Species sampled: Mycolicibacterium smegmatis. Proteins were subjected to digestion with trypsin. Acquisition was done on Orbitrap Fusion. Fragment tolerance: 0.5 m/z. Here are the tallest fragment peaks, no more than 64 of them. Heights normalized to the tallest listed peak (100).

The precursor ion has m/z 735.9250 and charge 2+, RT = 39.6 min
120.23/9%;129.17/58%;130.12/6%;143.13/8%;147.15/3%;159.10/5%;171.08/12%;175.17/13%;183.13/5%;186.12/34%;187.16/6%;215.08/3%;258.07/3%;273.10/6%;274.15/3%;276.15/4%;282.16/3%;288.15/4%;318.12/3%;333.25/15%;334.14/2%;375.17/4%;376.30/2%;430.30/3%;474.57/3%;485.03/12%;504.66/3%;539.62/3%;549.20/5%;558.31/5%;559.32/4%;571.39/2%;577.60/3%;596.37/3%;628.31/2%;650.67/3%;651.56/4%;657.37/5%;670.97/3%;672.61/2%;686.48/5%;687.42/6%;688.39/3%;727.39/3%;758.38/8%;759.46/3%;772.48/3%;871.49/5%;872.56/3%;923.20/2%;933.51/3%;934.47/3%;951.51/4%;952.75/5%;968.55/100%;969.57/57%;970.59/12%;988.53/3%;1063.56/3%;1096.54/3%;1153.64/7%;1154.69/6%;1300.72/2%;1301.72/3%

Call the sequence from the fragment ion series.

Neutral precursor mass: 1469.835 Da, from m/z 735.9250 at charge 2+.

y ions: C-terminus first, starting mass water plus a proton (19.018):
y1 175.17: +156.15 = R
y2 274.15: +98.98 = V
y(n) 430.30: +156.15 = possibly R, or G + V (order not shown)
y(n) 558.31: +128.01 = K/Q
y(n) 687.42: +129.11 = E
y(n) 758.38: +70.96 = A
y(n) 871.49: +113.11 = L/I
y(n) 968.55: +97.06 = P
y(n) 1096.54: +127.99 = K/Q
y(n) 1153.64: +57.10 = G
y(n) 1300.72: +147.08 = F
MH+ minus the last y ion: 170.12 = possibly A + V, or G + L/I (order not shown)

b series, read from the N-terminus, beginning at a proton (1.007):
b2 171.08: +170.07 = possibly A + V, or G + L/I (order not shown)
b3 318.12: +147.04 = F
b4 375.17: +57.05 = G

So far the sequence reads [170.07 Da]FG(K/Q)PLAE(K/Q)[156.15 Da]VR, with masses in place of the unread parts. Leu and Ile weigh the same, so both are written L.

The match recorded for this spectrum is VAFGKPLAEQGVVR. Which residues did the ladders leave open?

VA weighs 170.106, for the gap of 170.07.
GV weighs 156.090, for the gap of 156.15.
The peptide's calculated mass is 1469.835 Da.

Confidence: 99%
Annotation: y1+ (175.17); y2+ (274.15); y4+ (430.30); y5+ (558.31); y6+ (687.42); y7+ (758.38); y8+ (871.49); y9+ (968.55); y9++ (485.03); y10+ (1096.54); y11+ (1153.64); y12+ (1300.72); y13++ (686.48); b2+ (171.08); b3+ (318.12); b4+ (375.17); y9-NH3+ (951.51); a2+ (143.13); F immonium (120.23); y6+ iso1 (688.39); y7+ iso1 (759.46); y8+ iso1 (872.56); y9+ iso1 (969.57); y11+ iso1 (1154.69)